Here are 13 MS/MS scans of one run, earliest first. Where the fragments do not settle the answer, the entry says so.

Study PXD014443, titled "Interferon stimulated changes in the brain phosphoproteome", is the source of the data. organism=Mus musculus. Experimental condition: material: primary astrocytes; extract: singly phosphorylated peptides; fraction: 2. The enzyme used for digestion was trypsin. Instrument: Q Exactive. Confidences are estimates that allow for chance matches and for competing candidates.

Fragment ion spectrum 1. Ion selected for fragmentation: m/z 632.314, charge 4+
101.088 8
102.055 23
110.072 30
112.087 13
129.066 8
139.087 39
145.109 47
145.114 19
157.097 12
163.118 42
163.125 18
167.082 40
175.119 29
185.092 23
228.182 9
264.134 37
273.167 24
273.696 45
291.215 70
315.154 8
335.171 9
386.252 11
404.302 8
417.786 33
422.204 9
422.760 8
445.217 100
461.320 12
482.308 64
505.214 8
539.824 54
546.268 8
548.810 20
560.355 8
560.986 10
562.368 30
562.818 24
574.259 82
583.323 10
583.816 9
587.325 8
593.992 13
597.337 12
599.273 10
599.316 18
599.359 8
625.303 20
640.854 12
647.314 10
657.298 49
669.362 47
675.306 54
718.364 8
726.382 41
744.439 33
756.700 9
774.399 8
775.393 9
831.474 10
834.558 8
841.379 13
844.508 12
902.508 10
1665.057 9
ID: [+144.1021]-QGDETPSTNNGSDDEK[+144.1021]TGLK[+144.1021] isolated at M+1 (likely); [+144.1021]-QGDETPSTN[+0.9840]NGSDDEK[+144.1021]TGLK[+144.1021] (long shot); [+144.1021]-QGDETPSTNN[+0.9840]GSDDEK[+144.1021]TGLK[+144.1021] (long shot)
Protein match: Rab GTPase-activating protein 1 (Rabgap1, A2AWA9)
Position in protein: 31-50
Explained peaks (first sequence): imm E at 102.055 | tag ion at 145.109 | internal PS-CO at 157.097 | internal PS-H2O at 167.082 | internal PS at 185.092 | b1 at 273.167 | y1 at 291.215 | y2 at 404.302 | y5²⁺ at 417.786 | b3 at 445.217 | y3 at 461.320 | y6²⁺ at 482.308 | y7²⁺ at 539.824 | a4 at 546.268 | y4 at 562.368 | b4 at 574.259 | y8²⁺ at 597.337 | y9²⁺ at 640.854 | a5 at 647.314 | b5-H2O at 657.298 | y10²⁺ at 669.362 | b5 at 675.306 | y11²⁺ at 726.382 | y12-H2O²⁺ at 774.399 | y5 at 834.558 | b7-H2O at 841.379

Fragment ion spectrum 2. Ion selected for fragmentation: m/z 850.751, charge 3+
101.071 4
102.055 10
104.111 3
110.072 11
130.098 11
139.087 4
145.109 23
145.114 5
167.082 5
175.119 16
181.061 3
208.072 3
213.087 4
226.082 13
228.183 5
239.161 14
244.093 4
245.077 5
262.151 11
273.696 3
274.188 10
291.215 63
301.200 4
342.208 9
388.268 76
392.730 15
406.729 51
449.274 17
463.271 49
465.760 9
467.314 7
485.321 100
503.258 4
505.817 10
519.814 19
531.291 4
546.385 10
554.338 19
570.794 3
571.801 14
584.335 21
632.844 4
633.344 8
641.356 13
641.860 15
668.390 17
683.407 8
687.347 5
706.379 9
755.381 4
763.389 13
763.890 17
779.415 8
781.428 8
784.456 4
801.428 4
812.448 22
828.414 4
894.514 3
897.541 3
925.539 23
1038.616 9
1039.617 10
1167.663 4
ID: [+144.1021]-HK[+144.1021]EELLENEDEQNS[+79.9663]PPK[+144.1021] isolated at M+2 (very likely)
Monoisotopic mass: 2547.2219 Da
Backbone bonds with an ion: 10 of 16
Protein match: Sister chromatid cohesion protein PDS5 homolog B (Pds5b, Q4VA53)
Position in protein: 1268-1284
Explained peaks: imm Q at 101.071 | imm E at 102.055 | imm H at 110.072 | tag ion at 145.109 | internal EN-H2O at 226.082 | internal EN at 244.093 | internal ED at 245.077 | y1-NH3 at 274.188 | y1 at 291.215 | b3²⁺ at 342.208 | y2 at 388.268 | b4²⁺ at 406.729 | b5²⁺ at 463.271 | y3-H2O at 467.314 | y3 at 485.321 | b6²⁺ at 519.814 | internal K[+144.1021]EE at 531.291 | y4-H3PO4 at 554.338 | b7²⁺ at 584.335 | b8-NH3²⁺ at 632.844 | b8-NH3²⁺ isotope at 633.344 | b8²⁺ at 641.356 | b8²⁺ isotope at 641.860 | y5-H3PO4 at 668.390 | b3 at 683.407 | b10²⁺ at 763.389 | b10²⁺ isotope at 763.890 | a4 at 784.456 | b4 at 812.448 | a5 at 897.541 | b5 at 925.539 | b6 at 1038.616 | b6 isotope at 1039.617 | b7 at 1167.663

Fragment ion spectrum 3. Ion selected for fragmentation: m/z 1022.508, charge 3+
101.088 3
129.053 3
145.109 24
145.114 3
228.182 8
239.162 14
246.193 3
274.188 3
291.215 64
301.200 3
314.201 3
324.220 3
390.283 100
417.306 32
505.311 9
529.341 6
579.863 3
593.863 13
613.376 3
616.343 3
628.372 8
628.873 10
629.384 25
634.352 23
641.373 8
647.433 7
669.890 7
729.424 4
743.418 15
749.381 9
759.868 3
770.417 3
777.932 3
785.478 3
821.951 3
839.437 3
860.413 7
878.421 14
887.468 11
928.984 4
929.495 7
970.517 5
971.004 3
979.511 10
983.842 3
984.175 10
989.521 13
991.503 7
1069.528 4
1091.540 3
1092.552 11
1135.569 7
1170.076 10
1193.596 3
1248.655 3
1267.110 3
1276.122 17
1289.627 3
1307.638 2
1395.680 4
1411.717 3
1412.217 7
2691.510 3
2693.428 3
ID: [+144.1021]-K[+144.1021]PDGVK[+144.1021]ES[+79.9663]TESSNTTIEDEDVK[+144.1021] isolated at M+1 (very likely)
Monoisotopic mass: 3063.4984 Da
Backbone bonds with an ion: 15 of 21
Protein match: Calcium/calmodulin-dependent protein kinase type II subunit delta (Camk2d, Q6PHZ2)
Position in protein: 323-344
Explained peaks: tag ion at 145.109 | y1-NH3 at 274.188 | y1 at 291.215 | y2 at 390.283 | b1 at 417.306 | y3 at 505.311 | b6²⁺ at 529.341 | b7²⁺ at 593.863 | y4-H2O at 616.343 | b8-H3PO4²⁺ at 628.372 | b8-H3PO4²⁺ isotope at 628.873 | b3 at 629.384 | y4 at 634.352 | internal PDGVK[+144.1021] at 641.373 | b10-H3PO4²⁺ at 743.418 | y5 at 749.381 | internal PDGVK[+144.1021]E at 770.417 | b5 at 785.478 | y6-H2O at 860.413 | y6 at 878.421 | b13-H3PO4²⁺ at 887.468 | p-H3PO4³⁺ at 989.521 | y7 at 991.503 | y17-H3PO4²⁺ at 1091.540 | y8 at 1092.552 | y9 at 1193.596 | y10-H2O at 1289.627 | y10 at 1307.638

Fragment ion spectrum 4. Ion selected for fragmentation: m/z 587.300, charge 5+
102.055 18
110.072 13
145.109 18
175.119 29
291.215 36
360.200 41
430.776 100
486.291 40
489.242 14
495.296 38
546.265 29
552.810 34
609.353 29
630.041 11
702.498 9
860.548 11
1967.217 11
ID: [+144.1021]-GSAEGSS[+79.9663]DEEGK[+144.1021]LVIDEPAK[+144.1021]EK[+144.1021] isolated at M+1 (toss-up); [+144.1021]-GSAEGS[+79.9663]SDEEGK[+144.1021]LVIDEPAK[+144.1021]EK[+144.1021] isolated at M+1 (toss-up)
Protein match: Hepatoma-derived growth factor (Hdgf, P51859)
Position in protein: 127-148
Explained peaks (first sequence): imm E at 102.055 | tag ion at 145.109 | y1 at 291.215 | b3 at 360.200 | y5²⁺ at 430.776 | y6-H2O²⁺ at 486.291 | b4 at 489.242 | y6²⁺ at 495.296 | b5 at 546.265 | y7²⁺ at 552.810 | y8²⁺ at 609.353 | y13³⁺ at 630.041 | y5 at 860.548

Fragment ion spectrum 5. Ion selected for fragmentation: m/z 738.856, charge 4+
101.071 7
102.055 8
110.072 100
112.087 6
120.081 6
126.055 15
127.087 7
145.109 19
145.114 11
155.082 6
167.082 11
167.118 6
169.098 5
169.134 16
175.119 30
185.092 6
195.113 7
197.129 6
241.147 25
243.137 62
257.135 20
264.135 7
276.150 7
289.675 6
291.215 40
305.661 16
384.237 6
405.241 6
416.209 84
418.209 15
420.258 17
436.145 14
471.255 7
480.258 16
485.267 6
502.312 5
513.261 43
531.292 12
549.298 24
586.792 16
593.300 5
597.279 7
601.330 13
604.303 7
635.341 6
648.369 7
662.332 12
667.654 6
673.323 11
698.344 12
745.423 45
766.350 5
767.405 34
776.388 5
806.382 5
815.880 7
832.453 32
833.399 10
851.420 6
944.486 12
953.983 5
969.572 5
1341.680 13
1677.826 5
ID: [+144.1021]-MAS[+79.9663]PPPSGPPSAAHTPFHQSPVEEK[+144.1021] isolated at M+1 (very likely)
Monoisotopic mass: 2950.3928 Da
Backbone bonds with an ion: 7 of 24
Protein match: Microtubule-associated protein 1A (Map1a, Q9QYR6)
Position in protein: 989-1013
Explained peaks: imm Q at 101.071 | imm E at 102.055 | imm H at 110.072 | imm F at 120.081 | internal GP-CO at 127.087 | tag ion at 145.109 | internal GP at 155.082 | internal PS-H2O at 167.082 | internal PP-CO at 167.118 | internal PV-CO at 169.134 | internal PS at 185.092 | internal PP at 195.113 | internal PV at 197.129 | b1 at 276.150 | y1 at 291.215 | b3-H3PO4 at 416.209 | y2 at 420.258 | b4-H3PO4 at 513.261 | y3-H2O at 531.292 | y3 at 549.298 | internal PFHQS at 597.279 | y4 at 648.369 | y5 at 745.423 | y6 at 832.453 | b8-H3PO4 at 851.420 | y16-H2O²⁺ at 944.486

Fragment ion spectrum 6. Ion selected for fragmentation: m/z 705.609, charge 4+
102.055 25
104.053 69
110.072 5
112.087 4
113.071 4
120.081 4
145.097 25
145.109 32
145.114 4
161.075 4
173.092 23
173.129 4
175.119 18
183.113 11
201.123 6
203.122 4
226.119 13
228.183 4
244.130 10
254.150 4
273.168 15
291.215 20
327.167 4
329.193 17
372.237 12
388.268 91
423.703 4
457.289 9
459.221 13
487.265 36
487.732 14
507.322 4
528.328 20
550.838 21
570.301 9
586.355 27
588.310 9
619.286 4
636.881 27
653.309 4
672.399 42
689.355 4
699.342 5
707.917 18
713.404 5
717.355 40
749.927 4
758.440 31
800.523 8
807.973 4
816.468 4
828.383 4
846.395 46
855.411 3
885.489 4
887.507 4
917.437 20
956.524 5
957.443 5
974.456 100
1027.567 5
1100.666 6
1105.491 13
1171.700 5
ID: [+144.1021]-QVDTEEAGMVTAATASNVK[+144.1021]AS[+79.9663]PK[+144.1021] isolated at M+2 (near certain)
Monoisotopic mass: 2816.3993 Da
Backbone bonds with an ion: 11 of 22
Protein match: PC4 and SFRS1-interacting protein (Psip1, Q99JF8)
Position in protein: 156-178
Explained peaks: imm E at 102.055 | imm M at 104.053 | internal TA-CO at 145.097 | tag ion at 145.109 | internal TA at 173.092 | internal VT-CO at 173.129 | internal VT-H2O at 183.113 | internal VT at 201.123 | internal TAA-H2O at 226.119 | internal TAA at 244.130 | b1 at 273.168 | y1 at 291.215 | b2 at 372.237 | y2 at 388.268 | y3-H3PO4 at 457.289 | b3 at 487.265 | y7-H3PO4²⁺ at 507.322 | y4-H3PO4 at 528.328 | y8-H3PO4²⁺ at 550.838 | b4-H2O at 570.301 | y9-H3PO4²⁺ at 586.355 | b4 at 588.310 | y10-H3PO4²⁺ at 636.881 | y11-H3PO4²⁺ at 672.399 | a5 at 689.355 | b5-H2O at 699.342 | y12-H3PO4²⁺ at 707.917 | b5 at 717.355 | y13-H3PO4²⁺ at 758.440 | y5-H3PO4 at 800.523 | y14-H3PO4²⁺ at 807.973 | b6-H2O at 828.383 | b6 at 846.395 | b7 at 917.437 | b8 at 974.456 | y8-H3PO4 at 1100.666 | b9 at 1105.491 | y9-H3PO4 at 1171.700

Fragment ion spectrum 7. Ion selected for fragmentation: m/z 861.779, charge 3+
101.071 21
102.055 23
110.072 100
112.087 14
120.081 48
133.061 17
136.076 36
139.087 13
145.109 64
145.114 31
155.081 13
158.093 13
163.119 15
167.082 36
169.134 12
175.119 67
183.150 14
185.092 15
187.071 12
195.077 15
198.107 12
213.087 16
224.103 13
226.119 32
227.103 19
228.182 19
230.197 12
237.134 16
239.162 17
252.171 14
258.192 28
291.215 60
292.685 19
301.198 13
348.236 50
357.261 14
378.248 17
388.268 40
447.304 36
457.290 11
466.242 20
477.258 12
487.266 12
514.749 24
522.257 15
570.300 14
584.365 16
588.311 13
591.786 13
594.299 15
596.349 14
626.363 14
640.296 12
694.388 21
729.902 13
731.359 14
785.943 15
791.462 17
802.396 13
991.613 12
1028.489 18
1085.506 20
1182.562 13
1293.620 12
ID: [+144.1021]-RQPPVS[+79.9663]PLTLSPGPEAHQGFSR isolated at M+1 (likely)
Explained peaks: imm Q at 101.071 | imm E at 102.055 | imm H at 110.072 | imm R-NH3 at 112.087 | imm F at 120.081 | tag ion at 145.109 | y1-NH3 at 158.093 | y1 at 175.119 | y4 at 466.242 | y9²⁺ at 514.749 | y11²⁺ at 591.786 | y5 at 594.299 | y6 at 731.359 | b6-H3PO4 at 791.462 | y7 at 802.396 | y9 at 1028.489 | y10 at 1085.506 | y11 at 1182.562

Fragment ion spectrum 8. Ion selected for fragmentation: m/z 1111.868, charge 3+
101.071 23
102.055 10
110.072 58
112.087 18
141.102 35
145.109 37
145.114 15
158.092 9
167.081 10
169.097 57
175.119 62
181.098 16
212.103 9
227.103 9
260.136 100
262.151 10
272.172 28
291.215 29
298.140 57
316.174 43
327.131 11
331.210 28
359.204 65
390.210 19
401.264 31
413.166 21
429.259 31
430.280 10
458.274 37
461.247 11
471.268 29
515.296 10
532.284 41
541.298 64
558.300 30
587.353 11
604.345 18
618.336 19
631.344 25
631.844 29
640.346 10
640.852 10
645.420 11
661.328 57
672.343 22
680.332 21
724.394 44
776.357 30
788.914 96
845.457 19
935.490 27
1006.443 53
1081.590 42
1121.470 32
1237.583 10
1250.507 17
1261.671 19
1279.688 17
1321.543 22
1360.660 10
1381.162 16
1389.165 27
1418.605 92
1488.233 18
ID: [+144.1021]-DVVGS[+79.9663]GTELQREGSIETLSNSSGSTSGSIPR isolated at M+2 (long shot); [+144.1021]-DVVGSGT[+79.9663]ELQREGSIETLSNSSGSTSGSIPR isolated at M+2 (long shot)
Explained peaks (first sequence): imm Q at 101.071 | imm E at 102.055 | imm R-NH3 at 112.087 | tag ion at 145.109 | y1-NH3 at 158.092 | y1 at 175.119 | b1 at 260.136 | y2 at 272.172 | a2 at 331.210 | b2 at 359.204 | a3 at 430.280 | b3 at 458.274 | b4 at 515.296

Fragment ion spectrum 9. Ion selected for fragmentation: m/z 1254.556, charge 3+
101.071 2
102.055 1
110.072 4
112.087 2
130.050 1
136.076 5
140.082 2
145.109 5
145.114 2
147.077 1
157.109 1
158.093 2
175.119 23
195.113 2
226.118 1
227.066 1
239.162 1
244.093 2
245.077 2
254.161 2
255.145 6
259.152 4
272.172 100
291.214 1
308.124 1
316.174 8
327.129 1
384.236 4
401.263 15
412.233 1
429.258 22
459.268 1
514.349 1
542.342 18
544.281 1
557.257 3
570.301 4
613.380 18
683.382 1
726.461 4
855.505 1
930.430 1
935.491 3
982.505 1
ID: [+144.1021]-NGILAIEGTGS[+79.9663]DVDDDMSGDEK[+144.1021]QDNESNVDPR isolated at M+1 (long shot); [+144.1021]-NGILAIEGT[+79.9663]GSDVDDDMSGDEK[+144.1021]QDNESNVDPR isolated at M+1 (long shot); [+144.1021]-NGILAIEGTGSDVDDDMS[+79.9663]GDEK[+144.1021]QDNESNVDPR isolated at M+1 (long shot)
Protein match: Ubiquitin carboxyl-terminal hydrolase 9X (Usp9x, P70398)
Position in protein: 1583-1614
Explained peaks (first sequence): imm Q at 101.071 | imm E at 102.055 | imm R-NH3 at 112.087 | tag ion at 145.109 | y1-H2O at 157.109 | y1-NH3 at 158.093 | y1 at 175.119 | internal DE-H2O at 227.066 | internal QD at 244.093 | internal DE at 245.077 | y2-H2O at 254.161 | y2-NH3 at 255.145 | b1 at 259.152 | y2 at 272.172 | b2 at 316.174 | a3 at 401.263 | b3-NH3 at 412.233 | b3 at 429.258 | a4 at 514.349 | b4 at 542.342 | b5 at 613.380 | b6 at 726.461 | b7 at 855.505 | y8 at 930.430

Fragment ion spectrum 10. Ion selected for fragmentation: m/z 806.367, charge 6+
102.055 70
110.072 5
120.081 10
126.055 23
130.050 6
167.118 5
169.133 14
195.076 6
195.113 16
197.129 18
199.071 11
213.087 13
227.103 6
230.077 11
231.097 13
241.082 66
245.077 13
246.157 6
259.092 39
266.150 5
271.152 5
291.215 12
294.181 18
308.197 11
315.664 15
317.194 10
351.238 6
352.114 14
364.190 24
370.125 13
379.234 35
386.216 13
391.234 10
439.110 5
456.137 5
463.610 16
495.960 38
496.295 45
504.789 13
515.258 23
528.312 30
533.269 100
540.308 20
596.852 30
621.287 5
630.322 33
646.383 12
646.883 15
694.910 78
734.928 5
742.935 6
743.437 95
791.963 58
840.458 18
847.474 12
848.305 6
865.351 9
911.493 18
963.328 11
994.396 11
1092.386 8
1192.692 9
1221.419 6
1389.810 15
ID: [+144.1021]-TASEPPLAPPVS[+79.9663]EEEDEEEEEEEDDNEPPPVIAPRPEHTK[+144.1021] isolated at M+1 (likely); [+144.1021]-TASEPPLAPPVS[+79.9663]EEEDEEEEEEEDDN[+0.9840]EPPPVIAPRPEHTK[+144.1021] (long shot)
Protein match: Serine/threonine-protein kinase PAK 3 (Pak3, Q61036)
Position in protein: 175-214
Explained peaks (first sequence): imm E at 102.055 | imm H at 110.072 | internal PP-CO at 167.118 | internal PV-CO at 169.133 | internal PP at 195.113 | internal PV at 197.129 | internal EP at 227.103 | internal DN at 230.077 | internal EE-CO at 231.097 | internal EE-H2O at 241.082 | internal ED at 245.077 | b1 at 246.157 | internal EE at 259.092 | internal APP at 266.150 | y1 at 291.215 | internal PPV at 294.181 | internal PPL at 308.197 | b2 at 317.194 | internal PPLA at 379.234 | b3-H2O at 386.216 | internal PPPV at 391.234 | y11³⁺ at 463.610 | y12³⁺ at 495.960 | y12³⁺ isotope at 496.295 | y7²⁺ at 504.789 | b4-H2O at 515.258 | y13³⁺ at 528.312 | b4 at 533.269 | y8²⁺ at 540.308 | y9²⁺ at 596.852 | b5 at 630.322 | y10²⁺ at 646.383 | y10²⁺ isotope at 646.883 | y11²⁺ at 694.910 | y12-NH3²⁺ at 734.928 | y12²⁺ at 743.437 | y13²⁺ at 791.963 | b7 at 840.458 | y14-H2O²⁺ at 847.474 | b8 at 911.493 | y9 at 1192.692

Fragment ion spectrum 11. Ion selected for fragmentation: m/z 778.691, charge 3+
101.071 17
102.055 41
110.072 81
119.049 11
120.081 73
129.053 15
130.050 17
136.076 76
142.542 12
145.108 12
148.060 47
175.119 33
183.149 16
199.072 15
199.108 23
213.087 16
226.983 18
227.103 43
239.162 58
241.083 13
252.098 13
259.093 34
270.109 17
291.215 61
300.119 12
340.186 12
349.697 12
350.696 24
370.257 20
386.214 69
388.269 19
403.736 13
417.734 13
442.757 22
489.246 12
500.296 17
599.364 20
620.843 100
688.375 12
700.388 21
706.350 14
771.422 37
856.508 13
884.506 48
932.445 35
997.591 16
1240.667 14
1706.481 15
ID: [+144.1021]-RAEAQALLQDYVSTQS[+79.9663]AEE isolated at M+1 (long shot); [+144.1021]-RAEAQALLQDYVS[+79.9663]TQSAEE isolated at M+1 (long shot); [+144.1021]-RAEAQALLQDYVST[+79.9663]QSAEE isolated at M+1 (long shot); [+144.1021]-RAEAQALLQDY[+79.9663]VSTQSAEE isolated at M+1 (long shot)
Explained peaks (first sequence): imm Q at 101.071 | imm E at 102.055 | y1-H2O at 130.050 | imm Y at 136.076 | tag ion at 145.108 | y1 at 148.060 | y2-H2O at 259.093 | b5²⁺ at 350.696 | b6²⁺ at 386.214 | b7²⁺ at 442.757 | b10²⁺ at 620.843 | b5 at 700.388 | b6 at 771.422 | a7 at 856.508 | b7 at 884.506 | b8 at 997.591 | b10 at 1240.667

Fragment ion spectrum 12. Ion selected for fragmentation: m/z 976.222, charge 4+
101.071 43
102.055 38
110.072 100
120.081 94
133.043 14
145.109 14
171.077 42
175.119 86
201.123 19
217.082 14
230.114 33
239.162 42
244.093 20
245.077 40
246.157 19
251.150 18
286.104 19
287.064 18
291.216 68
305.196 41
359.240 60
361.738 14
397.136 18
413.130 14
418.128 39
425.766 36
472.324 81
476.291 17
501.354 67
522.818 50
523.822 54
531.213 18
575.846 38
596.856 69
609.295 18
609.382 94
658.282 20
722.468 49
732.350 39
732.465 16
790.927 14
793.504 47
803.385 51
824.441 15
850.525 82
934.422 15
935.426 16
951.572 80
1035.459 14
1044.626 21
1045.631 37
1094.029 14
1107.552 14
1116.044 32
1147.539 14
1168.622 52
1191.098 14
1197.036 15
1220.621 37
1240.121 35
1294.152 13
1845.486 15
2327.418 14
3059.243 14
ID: [+144.1021]-RTS[+79.9663]M[+15.9949]GGTQQQFVEGVRMEEIVEGC[+57.0215]TGALHILAR isolated at M+1 (toss-up); [+144.1021]-RT[+79.9663]SM[+15.9949]GGTQQQFVEGVRMEEIVEGC[+57.0215]TGALHILAR isolated at M+1 (long shot); [+144.1021]-RTSM[+15.9949]GGT[+79.9663]QQQFVEGVRMEEIVEGC[+57.0215]TGALHILAR isolated at M+1 (long shot)
Protein match: Catenin beta-1 (Ctnnb1, Q02248)
Position in protein: 550-582
Explained peaks (first sequence): imm Q at 101.071 | imm E at 102.055 | imm H at 110.072 | imm F at 120.081 | imm C(cam) at 133.043 | tag ion at 145.109 | y1 at 175.119 | internal TQ at 230.114 | y2 at 246.157 | internal LH at 251.150 | y5²⁺ at 305.196 | y3 at 359.240 | y6²⁺ at 361.738 | y8²⁺ at 425.766 | y4 at 472.324 | y9²⁺ at 476.291 | b10-H3PO4²⁺ at 609.295 | y5 at 609.382 | b10²⁺ at 658.282 | y6 at 722.468 | y7 at 793.504 | y8 at 850.525 | y9 at 951.572 | b19-H3PO4²⁺ at 1147.539 | y11 at 1168.622

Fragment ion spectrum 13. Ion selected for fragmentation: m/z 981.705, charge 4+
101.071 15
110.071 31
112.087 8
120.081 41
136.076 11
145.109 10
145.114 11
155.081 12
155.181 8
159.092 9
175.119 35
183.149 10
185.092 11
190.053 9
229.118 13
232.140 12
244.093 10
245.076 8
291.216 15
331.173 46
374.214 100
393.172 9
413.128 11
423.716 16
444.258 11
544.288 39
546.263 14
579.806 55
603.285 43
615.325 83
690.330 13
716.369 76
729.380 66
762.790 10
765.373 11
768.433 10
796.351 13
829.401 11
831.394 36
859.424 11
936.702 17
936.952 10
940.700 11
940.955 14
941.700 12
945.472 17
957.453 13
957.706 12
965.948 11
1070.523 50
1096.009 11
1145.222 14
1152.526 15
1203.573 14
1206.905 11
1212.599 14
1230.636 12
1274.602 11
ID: [+144.1021]-ADLMDRLQAALDNEAGGRPAM[+15.9949]EPGN[+0.9840]GS[+79.9663]LDLGGDAAGR isolated at M+1 (likely); [+144.1021]-ADLMDRLQAALDNEAGGRPAM[+15.9949]EPGNGS[+79.9663]LDLGGDAAGR isolated at M+2 (long shot)
Protein match: Heterogeneous nuclear ribonucleoprotein U (Hnrnpu, Q8VEK3)
Position in protein: 32-68
Explained peaks (first sequence): imm Q at 101.071 | imm R-NH3 at 112.087 | tag ion at 145.109 | internal PG at 155.081 | y1 at 175.119 | internal DL at 229.118 | y2 at 232.140 | internal NE at 244.093 | b2 at 331.173 | y4 at 374.214 | b6²⁺ at 423.716 | b3 at 444.258 | b8²⁺ at 544.288 | y6 at 546.263 | b9²⁺ at 579.806 | y7 at 603.285 | b10²⁺ at 615.325 | b5 at 690.330 | y8 at 716.369 | b12²⁺ at 729.380 | b22³⁺ at 829.401 | y9 at 831.394